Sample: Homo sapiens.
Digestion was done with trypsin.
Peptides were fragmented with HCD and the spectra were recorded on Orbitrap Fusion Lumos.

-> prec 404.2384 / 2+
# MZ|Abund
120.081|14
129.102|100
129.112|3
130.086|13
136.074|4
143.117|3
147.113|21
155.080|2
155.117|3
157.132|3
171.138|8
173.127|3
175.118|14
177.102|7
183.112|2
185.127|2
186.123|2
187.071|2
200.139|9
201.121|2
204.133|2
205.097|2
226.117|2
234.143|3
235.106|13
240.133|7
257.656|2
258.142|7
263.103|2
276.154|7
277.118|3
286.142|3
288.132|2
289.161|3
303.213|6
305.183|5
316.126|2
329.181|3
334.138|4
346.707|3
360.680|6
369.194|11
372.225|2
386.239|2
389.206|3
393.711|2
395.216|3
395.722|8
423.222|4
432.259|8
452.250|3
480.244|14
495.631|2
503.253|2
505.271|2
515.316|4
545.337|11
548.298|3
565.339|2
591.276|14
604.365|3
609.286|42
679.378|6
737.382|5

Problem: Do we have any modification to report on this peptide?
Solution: No modifications to list.

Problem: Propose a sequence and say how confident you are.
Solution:
- KNIFTGK - 0.99

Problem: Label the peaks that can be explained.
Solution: {"120.081": "immonium F", "129.102": "y1-H2O", "130.086": "y1-NH3", "147.113": "y1", "186.123": "y2-H2O", "204.133": "y2", "226.117": "b2-NH3", "305.183": "y3", "395.722": "p-NH3++", "452.250": "y4", "548.298": "y5-NH3", "565.339": "y5", "679.378": "y6"}

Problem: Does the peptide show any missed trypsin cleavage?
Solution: No cut occurred after K1, so the count is 1.